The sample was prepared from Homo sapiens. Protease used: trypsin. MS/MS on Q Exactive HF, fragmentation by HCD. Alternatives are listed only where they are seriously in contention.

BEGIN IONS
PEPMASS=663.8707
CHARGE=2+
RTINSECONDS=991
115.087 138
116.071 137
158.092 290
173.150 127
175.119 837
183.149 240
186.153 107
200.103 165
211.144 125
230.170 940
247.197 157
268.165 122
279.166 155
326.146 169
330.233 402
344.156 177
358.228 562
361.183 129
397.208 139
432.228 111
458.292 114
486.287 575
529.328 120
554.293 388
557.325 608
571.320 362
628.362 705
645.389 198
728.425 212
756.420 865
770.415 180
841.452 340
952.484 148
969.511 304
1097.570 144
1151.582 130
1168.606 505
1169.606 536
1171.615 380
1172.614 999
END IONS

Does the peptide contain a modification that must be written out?
Yes, it bears a TMT 6/10/11-plex tag on the N-terminus.

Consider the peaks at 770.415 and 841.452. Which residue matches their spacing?
A difference of 71.037 is observed; it matches alanine (A), residue mass 71.037.

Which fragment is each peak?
{"y1-NH3": 158.092, "y1": 175.119, "internal PL-CO": 183.149, "internal QA": 200.103, "internal PL": 211.144, "intact tag": 230.170, "internal PLG": 268.165, "a1": 330.233, "y3-NH3": 344.156, "b1": 358.228, "y3": 361.183, "internal PLGE": 397.208, "a2": 458.292, "b2": 486.287, "a3": 529.328, "y5-NH3": 554.293, "b3": 557.325, "y5": 571.320, "b4": 628.362, "a5": 728.425, "b5": 756.420, "y7": 770.415, "y8": 841.452, "y9-NH3": 952.484, "y9": 969.511}

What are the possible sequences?
(tmt)-QQAAQPLGER
ID confidence: 99%

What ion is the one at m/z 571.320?
The identity of the m/z 571.320 peak is y5: the last 5 residues (PLGER), charge 1+.

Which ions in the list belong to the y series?
y1, y3, y5, y7, y8 and y9.

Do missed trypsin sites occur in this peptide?
It has none.